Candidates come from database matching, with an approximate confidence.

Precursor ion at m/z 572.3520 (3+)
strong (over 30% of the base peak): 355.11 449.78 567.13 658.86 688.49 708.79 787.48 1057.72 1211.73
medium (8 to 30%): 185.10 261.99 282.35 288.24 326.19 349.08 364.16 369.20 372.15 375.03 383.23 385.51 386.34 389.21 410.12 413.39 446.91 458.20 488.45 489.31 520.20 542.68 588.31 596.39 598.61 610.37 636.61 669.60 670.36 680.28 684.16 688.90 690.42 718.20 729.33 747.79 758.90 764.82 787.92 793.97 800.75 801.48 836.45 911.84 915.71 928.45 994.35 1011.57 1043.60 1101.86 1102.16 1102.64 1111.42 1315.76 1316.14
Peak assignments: 488.45 (y4), 688.49 (y6 +TV), 787.48 (y7 +V), 915.71 (y8 +K), 349.08 (y9^3 +E), 1101.86 (y10 +G), 1315.76 (y12 +TI), 658.86 (y12^2), 793.97 (y15^2 +SAI), 928.45 (b9), 383.23 (b4-NH3), 596.39 (b6-H2O)
Candidate: KSAITIGEKVTVLVTR 0.99
Chemical formula: C76H139N21O23; Precursor error: -0.6 ppm; Share of listed intensity explained: 27%; Cleavages seen: 8 of 15; Stretches of unproven order: S2-I4, T5-I6, T11-V12, L13-R16

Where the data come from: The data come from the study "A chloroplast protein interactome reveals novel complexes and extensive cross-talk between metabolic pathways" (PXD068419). Sample species: Chlamydomonas reinhardtii. Affinity purification-mass spectrometry of Venus-3xFLAG-tagged chloroplast proteins in Chlamydomonas reinhardtii was used to map chloroplast protein-protein interactions. Each tagged bait line was purified twice from independently grown cultures, and co-purifying proteins were identified by LC-MS/MS. Cleavage enzyme: trypsin. Spectra from Orbitrap Fusion Lumos. The fragment scans are low resolution (about ±0.5 m/z).